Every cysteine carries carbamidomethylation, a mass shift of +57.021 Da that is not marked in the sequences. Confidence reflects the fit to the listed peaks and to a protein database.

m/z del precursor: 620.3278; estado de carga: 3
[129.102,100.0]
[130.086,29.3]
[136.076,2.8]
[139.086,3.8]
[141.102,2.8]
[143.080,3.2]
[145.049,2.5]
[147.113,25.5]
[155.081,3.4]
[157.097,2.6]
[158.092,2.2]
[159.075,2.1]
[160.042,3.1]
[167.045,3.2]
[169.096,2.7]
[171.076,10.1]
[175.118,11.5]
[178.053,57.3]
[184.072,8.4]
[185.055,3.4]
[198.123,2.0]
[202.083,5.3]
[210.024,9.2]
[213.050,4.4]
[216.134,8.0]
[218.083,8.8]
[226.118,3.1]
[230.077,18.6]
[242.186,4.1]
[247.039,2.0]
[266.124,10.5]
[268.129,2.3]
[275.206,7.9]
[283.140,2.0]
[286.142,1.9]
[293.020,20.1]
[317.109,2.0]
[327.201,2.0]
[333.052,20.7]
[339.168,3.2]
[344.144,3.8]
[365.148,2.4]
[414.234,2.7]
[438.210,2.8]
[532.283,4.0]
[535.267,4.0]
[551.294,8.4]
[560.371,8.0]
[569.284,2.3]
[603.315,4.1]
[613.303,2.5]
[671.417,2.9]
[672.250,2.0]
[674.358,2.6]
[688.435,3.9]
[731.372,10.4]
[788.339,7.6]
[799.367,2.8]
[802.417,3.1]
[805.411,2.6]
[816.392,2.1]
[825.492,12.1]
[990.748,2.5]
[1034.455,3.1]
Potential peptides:
* NDSKEDVFVHQTAIKK (prob. 99%)
Modifications: none
Molecular formula: C81H131N23O27
Intensity explained: 46%
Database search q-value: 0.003
Residues whose order the peaks leave open: N1-D2, K4-V7, F8-V9, T12-I14
What each peak is: [(147.113, "y1"), (275.206, "y2"), (560.371, "y5"), (688.435, "y6"), (825.492, "y7"), (230.077, "b2"), (317.109, "b3"), (788.339, "b7"), (129.102, "y1-H2O"), (130.086, "y1-NH3"), (671.417, "y6-NH3"), (213.050, "b2-NH3"), (672.250, "b6-NH3"), (202.083, "a2"), (344.144, "EDV internal"), (414.234, "QTAI internal"), (438.210, "HQTA internal")]

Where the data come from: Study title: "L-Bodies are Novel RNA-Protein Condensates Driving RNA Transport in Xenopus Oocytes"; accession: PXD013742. Organism(s): Xenopus laevis. The study isolates L-bodies, RNA-protein condensates involved in RNA localization in Xenopus oocytes, and characterizes their proteome. Cross-linked stage II oocyte lysate was separated by size-exclusion chromatography, and void-volume fraction pools were immunoprecipitated with antibodies against an hnRNP protein or Staufen, or with control IgG, for LC-MS/MS. Sample details: material: oocyte lysate, cross-linked, size-exclusion void-volume fractions; time: stage II oocyte; treatment: control IgG immunoprecipitation. Protein digestion was performed with trypsin. For these measurements the instrument was Q Exactive.